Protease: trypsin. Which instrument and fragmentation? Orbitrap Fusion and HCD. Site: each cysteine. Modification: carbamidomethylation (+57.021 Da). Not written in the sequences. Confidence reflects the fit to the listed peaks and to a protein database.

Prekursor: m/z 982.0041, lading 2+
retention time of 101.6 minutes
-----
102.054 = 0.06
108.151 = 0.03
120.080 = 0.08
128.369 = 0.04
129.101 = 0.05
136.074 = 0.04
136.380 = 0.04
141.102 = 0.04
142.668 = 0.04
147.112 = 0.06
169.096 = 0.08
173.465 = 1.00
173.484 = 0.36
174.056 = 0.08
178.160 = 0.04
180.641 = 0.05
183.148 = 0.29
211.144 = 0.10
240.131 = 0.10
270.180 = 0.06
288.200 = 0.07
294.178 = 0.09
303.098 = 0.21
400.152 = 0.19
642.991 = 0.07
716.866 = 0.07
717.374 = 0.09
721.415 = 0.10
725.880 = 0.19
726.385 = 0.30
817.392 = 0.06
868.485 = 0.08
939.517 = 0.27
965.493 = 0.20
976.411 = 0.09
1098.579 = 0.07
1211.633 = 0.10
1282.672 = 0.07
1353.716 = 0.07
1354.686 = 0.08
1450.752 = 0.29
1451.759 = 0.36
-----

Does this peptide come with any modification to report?
Yes. Modification entry: acetylation on the N-terminus.

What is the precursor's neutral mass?
In daltons, 1961.994, from (m/z − 1.00728) × 2.

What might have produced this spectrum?
[Acetyl]-MEPLPAANTQFSLNLFK
How sure: near certain, 99%
Lower-ranked matches: none found

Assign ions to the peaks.
* 1451.759 = y13 isotope
* 726.385 = y13²⁺ isotope
* 1450.752 = y13
* 303.098 = b2
* 400.152 = b3
* 725.880 = y13²⁺
* 1211.633 = y10
* 721.415 = y6
* 240.131 = internal PAA
* 717.374 = y13-NH3²⁺
* 294.178 = y2
* 868.485 = y7
* 174.056 = b1
* 120.080 = imm F
* 1353.716 = y12
* 1282.672 = y11
* 716.866 = y13-H2O²⁺
* 147.112 = y1
* 102.054 = imm E
* 129.101 = y1-H2O

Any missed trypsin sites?
No site was missed.

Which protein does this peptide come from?
Leukocyte elastase inhibitor (ROHU_008367, A0A498MB31), residues 1 to 17.

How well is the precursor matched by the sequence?
We calculate m/z 982.0033, so the error is +0.8 ppm.